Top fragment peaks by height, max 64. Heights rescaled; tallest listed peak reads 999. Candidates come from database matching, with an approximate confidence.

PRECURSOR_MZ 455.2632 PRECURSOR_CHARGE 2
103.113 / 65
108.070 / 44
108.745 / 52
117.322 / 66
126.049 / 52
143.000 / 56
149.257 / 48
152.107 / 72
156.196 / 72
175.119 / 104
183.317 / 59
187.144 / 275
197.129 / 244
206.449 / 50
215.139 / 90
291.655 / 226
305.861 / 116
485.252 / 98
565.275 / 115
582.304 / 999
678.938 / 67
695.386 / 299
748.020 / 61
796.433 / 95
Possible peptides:
1. LTIPYFR, confident, 99%
Precursor mass error: -0.2 ppm
Explained intensity: 74%
Cleavages seen: 5 of 6
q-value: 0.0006
Protein match: Alpha-1-antichymotrypsin (SERPINA3, P01011)
Residues: 249-255
Species: Homo sapiens
Marked peaks:
175.119  y1
187.144  a2
197.129  b2-H2O
215.139  b2
291.655  y4^2
485.252  y3
565.275  y4-NH3
582.304  y4
695.386  y5
796.433  y6

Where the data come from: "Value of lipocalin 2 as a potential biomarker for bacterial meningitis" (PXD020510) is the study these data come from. Organism: Homo sapiens. Sample conditions: material: cerebrospinal fluid. The digest was prepared with trypsin. Instrument of acquisition: Q Exactive HF.